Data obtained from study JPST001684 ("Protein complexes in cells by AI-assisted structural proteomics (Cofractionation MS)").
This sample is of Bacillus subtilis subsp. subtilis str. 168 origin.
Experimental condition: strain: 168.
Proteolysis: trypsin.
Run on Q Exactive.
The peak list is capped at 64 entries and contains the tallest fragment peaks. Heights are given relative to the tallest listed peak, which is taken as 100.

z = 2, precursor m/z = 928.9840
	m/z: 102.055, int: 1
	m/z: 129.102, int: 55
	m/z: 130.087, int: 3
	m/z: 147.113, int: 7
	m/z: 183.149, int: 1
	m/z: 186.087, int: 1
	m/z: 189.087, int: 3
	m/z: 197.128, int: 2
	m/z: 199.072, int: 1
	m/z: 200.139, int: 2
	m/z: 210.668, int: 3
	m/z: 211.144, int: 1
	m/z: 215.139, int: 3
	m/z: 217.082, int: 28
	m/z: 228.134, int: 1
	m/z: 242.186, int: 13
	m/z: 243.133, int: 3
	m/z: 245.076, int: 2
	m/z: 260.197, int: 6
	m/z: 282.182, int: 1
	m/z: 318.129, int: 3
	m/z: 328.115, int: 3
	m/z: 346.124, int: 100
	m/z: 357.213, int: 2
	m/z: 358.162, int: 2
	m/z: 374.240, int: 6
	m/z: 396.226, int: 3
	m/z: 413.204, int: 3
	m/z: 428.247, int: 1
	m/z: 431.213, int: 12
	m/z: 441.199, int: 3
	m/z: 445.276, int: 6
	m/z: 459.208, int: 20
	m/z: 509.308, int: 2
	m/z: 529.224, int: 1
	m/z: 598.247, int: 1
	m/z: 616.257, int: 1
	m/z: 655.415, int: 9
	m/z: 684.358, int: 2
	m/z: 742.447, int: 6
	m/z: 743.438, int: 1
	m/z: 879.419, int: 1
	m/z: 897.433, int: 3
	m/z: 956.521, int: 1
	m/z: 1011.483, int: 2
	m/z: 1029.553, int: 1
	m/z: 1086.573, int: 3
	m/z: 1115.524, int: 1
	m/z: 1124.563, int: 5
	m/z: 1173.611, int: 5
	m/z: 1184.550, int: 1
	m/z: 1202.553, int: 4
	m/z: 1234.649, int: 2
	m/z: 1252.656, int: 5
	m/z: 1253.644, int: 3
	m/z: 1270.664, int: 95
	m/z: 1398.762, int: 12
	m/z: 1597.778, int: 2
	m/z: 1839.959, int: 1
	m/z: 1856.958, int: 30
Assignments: immonium E 102.06, y1-H2O 129.10, y1-NH3 130.09, y1 147.11, internal-PL-CO 183.15, internal-AN 186.09, a2 189.09, b2-H2O 199.07, internal-NI-CO 200.14, internal-PL 211.14, internal-EI-CO 215.14, b2 217.08, internal-NI 228.13, y2-H2O 242.19, internal-EI 243.13, internal-DE 245.08, y2 260.20, internal-PLA 282.18, a3 318.13, b3-H2O 328.12, b3 346.12, y3-NH3 357.21, internal-DEI 358.16, y3 374.24, internal-PLAN 396.23, y4-NH3 428.25, a4 431.21, b4-H2O 441.20, y4 445.28, b4 459.21, internal-PLANI 509.31, internal-PSGTGE 529.22, y6 655.42, b6 684.36, y7 742.45, y10 1029.55, y11 1086.57, b11 1115.52, y12 1173.61, b12-H2O 1184.55, b12 1202.55, y13-H2O 1252.66, y13-NH3 1253.64, y13 1270.66, y14 1398.76, b16 1597.78, p 1856.96
Top candidate: TDEIKPSGTGESPLANIK (99%)
Formula: C79H133N21O30 | Precursor mass error: +0.4 ppm | Bond coverage: 13 of 17 | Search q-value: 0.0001 | Protein: Leucine--tRNA ligase (leuS, P36430) | Position in protein: 452-469 | Organism: Bacillus subtilis | Neutral mass: 1855.953 Da | Residues the ladder does not order: T1-D2, T9-E11, P13-L14